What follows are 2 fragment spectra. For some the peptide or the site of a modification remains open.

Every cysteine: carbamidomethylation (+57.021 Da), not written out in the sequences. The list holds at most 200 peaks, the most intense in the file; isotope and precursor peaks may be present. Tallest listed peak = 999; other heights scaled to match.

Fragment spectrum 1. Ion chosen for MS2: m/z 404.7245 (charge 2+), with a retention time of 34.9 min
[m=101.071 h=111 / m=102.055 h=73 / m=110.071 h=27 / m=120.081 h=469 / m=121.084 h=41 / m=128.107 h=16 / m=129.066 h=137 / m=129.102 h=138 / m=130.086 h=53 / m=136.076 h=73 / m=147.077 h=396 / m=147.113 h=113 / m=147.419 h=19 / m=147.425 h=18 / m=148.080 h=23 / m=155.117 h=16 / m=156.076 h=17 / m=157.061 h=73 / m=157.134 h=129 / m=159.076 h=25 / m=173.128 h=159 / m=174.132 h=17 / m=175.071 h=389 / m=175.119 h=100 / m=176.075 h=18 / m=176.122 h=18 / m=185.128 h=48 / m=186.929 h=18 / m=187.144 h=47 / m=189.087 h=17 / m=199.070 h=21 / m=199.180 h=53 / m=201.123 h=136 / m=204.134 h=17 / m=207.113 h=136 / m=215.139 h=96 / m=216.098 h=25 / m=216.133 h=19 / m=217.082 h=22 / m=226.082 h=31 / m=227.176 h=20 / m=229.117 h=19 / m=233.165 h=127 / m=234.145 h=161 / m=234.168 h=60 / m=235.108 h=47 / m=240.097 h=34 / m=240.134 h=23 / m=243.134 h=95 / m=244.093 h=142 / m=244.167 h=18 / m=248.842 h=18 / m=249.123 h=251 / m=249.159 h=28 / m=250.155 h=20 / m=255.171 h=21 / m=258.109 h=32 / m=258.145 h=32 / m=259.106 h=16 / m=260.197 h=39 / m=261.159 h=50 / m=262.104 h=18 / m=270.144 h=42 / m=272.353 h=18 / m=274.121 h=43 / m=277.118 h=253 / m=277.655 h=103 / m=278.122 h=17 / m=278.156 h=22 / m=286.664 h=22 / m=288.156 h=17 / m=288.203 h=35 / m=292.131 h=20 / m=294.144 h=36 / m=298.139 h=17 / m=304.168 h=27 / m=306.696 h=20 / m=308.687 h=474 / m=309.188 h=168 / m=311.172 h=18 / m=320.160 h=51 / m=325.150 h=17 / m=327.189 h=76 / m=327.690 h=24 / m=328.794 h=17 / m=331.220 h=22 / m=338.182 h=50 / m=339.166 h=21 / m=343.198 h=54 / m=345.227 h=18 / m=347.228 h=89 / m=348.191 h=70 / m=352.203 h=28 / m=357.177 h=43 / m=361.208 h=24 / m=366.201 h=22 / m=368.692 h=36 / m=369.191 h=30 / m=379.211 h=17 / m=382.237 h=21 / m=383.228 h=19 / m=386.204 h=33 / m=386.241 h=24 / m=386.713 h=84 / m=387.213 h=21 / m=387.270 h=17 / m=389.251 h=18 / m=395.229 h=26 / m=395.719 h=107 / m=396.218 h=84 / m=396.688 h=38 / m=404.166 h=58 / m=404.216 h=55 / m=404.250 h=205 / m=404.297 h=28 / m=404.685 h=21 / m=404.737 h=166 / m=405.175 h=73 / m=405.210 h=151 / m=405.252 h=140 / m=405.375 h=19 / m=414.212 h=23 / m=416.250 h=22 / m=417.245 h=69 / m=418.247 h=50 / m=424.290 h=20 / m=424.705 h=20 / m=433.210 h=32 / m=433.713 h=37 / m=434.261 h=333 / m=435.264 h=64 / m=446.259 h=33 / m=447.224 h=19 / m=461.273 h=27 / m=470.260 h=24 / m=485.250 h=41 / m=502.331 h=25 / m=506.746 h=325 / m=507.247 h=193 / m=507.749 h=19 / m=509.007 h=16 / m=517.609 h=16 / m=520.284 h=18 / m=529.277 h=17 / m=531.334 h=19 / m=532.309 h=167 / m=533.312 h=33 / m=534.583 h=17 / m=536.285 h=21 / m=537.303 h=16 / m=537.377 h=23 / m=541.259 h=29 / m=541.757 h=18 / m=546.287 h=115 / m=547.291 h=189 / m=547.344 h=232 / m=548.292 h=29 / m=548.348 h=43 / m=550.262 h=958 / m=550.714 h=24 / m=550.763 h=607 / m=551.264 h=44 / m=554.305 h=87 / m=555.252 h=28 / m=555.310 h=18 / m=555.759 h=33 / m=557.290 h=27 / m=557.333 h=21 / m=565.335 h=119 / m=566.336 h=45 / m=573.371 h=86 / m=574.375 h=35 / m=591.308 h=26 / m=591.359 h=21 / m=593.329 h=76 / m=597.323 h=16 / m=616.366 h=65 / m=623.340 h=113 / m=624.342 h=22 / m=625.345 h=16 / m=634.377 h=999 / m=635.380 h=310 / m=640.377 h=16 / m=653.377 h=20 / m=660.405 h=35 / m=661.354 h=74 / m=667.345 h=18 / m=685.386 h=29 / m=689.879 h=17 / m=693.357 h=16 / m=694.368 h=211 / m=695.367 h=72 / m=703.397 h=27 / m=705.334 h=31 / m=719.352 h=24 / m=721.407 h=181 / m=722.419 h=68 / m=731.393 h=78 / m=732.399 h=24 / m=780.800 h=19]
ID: SSSLSLSK (99%)
Chemical formula: C33H61N9O14; Precursor mass error: +0.8 ppm; Residues whose order the peaks leave open: none
Labelled peaks: y1-H2O = 129.102, y1-NH3 = 130.086, a2 = 147.077, y1 = 147.113, b2-H2O = 157.061, b2 = 175.071, b2 iso1 = 176.075, y2-H2O = 216.133, y2 = 234.145, b3-H2O = 244.093, b3 = 262.104, internal SSL-H2O = 270.144, internal SSL = 288.156, y6-H2O^2 = 308.687, y6-H2O^2 iso1 = 309.188, y3 = 347.228, y7-H2O^2 = 352.203, b4-H2O = 357.177, y7^2 = 361.208, precursor-H2O^2 = 395.719, precursor-H2O^2 iso1 = 396.218, y4-H2O = 416.250, y4 = 434.261, y4 iso1 = 435.264, y5 = 547.344, y5 iso1 = 548.348, b6-H2O = 557.290, y6-H2O = 616.366, y6 = 634.377, y6 iso1 = 635.380, y7-H2O = 703.397, y7 = 721.407

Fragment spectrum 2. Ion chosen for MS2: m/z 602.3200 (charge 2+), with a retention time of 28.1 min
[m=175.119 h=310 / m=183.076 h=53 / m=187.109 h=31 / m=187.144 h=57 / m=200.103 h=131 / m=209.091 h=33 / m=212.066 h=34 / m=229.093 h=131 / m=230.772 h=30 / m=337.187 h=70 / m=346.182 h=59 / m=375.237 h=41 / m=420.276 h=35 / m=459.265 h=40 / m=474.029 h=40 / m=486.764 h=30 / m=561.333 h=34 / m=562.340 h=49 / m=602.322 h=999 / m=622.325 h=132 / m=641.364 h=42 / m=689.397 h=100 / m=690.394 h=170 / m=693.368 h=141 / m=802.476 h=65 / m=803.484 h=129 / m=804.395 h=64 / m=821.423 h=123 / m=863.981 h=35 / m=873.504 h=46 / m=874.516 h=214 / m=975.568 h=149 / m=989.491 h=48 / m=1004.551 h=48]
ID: NNTALQSVSLR selected as M+1 (70%); or NN[Deamidated]TALQSVSLR (20%)
Labelled peaks, assuming the first: y1 = 175.119, b2-NH3 = 212.066, b2 = 229.093, y3 = 375.237, y5 = 561.333, y5 iso1 = 562.340, y6 = 689.397, y7 = 802.476, y7 iso1 = 803.484, y8 = 873.504

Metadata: Fragmentation was done with HCD. Origin: chemical peptide synthesis.